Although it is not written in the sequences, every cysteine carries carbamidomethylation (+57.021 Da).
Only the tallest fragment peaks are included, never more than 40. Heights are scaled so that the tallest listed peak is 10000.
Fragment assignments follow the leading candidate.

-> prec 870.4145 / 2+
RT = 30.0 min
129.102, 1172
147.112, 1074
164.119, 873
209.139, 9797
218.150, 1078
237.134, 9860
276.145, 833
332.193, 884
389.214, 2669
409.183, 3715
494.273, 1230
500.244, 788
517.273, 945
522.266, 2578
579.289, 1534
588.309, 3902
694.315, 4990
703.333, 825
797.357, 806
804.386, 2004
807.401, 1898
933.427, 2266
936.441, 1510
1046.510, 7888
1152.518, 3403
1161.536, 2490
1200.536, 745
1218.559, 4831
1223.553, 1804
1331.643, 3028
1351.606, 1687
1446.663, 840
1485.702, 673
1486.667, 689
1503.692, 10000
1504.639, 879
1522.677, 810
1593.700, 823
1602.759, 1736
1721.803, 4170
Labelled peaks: 147.11 y_1; 218.15 y_2; 332.19 y_3; 389.21 y_4; 517.27 y_5; 588.31 y_6; 703.33 y_7; 804.39 y_8; 933.43 y_9; 1046.51 y_10; 1161.54 y_11; 1218.56 y_12; 1331.64 y_13; 1446.66 y_14; 1503.69 y_15; 1602.76 y_16; 237.13 b_2; 409.18 b_4; 522.27 b_5; 579.29 b_6; 694.32 b_7; 807.40 b_8; 936.44 b_9; 1152.52 b_11; 1223.55 b_12; 1351.61 b_13; 1522.68 b_15; 1593.70 b_16; 797.36 b_16^2; 129.10 y_1-18; 500.24 y_5-17; 1486.67 y_15-17; 276.15 b_3-18; 209.14 a_2; 494.27 a_5
Sequences that fit:
* HVGDLGN(deam)LETDAQGNAK	secure
PTMs: deamidation on N7; Chemical formula: C71H114N22O29; Calculated mass: 1738.8122 Da; Mass error: +1.3 ppm; Share of listed intensity explained: 93%; Cleavages seen: 16 of 16; Protein: Superoxide dismutase [Cu-Zn] (SMACR_05035, A0A8S9A5J0); Location: 81-97

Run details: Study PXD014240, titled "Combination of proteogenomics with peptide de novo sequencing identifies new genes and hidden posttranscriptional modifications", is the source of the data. The analysed material came from Sordaria macrospora. Experimental condition: strain: R19027 (wild type); genotype: wild type; genome: PRJNA391581; material: mycelium; time: 7 days; medium: BMM liquid medium; method: trypsin digestion, pH 8. The protease here was trypsin.